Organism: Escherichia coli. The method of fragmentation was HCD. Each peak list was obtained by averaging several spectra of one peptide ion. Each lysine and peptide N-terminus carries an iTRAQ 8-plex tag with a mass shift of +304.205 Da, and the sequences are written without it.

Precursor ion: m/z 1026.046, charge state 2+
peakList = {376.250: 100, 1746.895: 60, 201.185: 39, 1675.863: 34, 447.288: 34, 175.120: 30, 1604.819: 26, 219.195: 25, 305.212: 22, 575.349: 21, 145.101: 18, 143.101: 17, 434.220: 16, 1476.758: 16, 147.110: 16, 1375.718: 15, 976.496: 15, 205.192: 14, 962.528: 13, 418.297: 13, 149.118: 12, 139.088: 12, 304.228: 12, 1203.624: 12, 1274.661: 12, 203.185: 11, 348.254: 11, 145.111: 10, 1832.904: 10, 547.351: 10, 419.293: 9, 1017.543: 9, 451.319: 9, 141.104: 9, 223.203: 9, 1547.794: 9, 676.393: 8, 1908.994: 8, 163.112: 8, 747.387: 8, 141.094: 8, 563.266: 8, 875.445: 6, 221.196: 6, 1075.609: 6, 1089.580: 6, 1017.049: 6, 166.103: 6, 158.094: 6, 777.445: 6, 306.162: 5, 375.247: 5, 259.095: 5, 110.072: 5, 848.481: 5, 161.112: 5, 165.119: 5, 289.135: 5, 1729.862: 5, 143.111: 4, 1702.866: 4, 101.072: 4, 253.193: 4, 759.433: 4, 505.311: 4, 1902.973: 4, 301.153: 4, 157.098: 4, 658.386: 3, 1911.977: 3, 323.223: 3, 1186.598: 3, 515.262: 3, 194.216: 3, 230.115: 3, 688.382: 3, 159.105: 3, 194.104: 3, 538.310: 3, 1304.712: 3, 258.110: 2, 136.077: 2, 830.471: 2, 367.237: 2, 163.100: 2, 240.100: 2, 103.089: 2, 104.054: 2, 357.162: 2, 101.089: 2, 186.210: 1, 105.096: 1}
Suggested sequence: AAGATTANITQAIEQMR
Reliability: high
PTMs: only the fixed ones
Monoisotopic mass: 2050.0784 Da
Bond coverage: 15 of 16
Peak annotations:
* 101.072 = Q immonium
* 104.054 = M immonium
* 158.094 = y1-NH3
* 175.120 = y1
* 230.115 = int TQ
* 240.100 = int EQ-H2O
* 258.110 = int EQ
* 289.135 = y2-NH3
* 301.153 = int TQA
* 305.212 = cleaved tag
* 306.162 = y2
* 348.254 = a1
* 376.250 = b1
* 419.293 = a2
* 434.220 = y3
* 447.288 = b2
* 547.351 = a4
* 563.266 = y4
* 575.349 = b4
* 658.386 = b5-H2O
* 676.393 = b5
* 747.387 = y6
* 759.433 = b6-H2O
* 777.445 = b6
* 830.471 = b7-H2O
* 848.481 = b7
* 875.445 = y7
* 962.528 = b8
* 976.496 = y8
* 1017.049 = precursor-H2O++
* 1017.543 = precursor-NH3++
* 1075.609 = b9
* 1089.580 = y9
* 1186.598 = y10-NH3
* 1203.624 = y10
* 1274.661 = y11
* 1304.712 = b11
* 1476.758 = y13
* 1547.794 = y14
* 1604.819 = y15
* 1675.863 = y16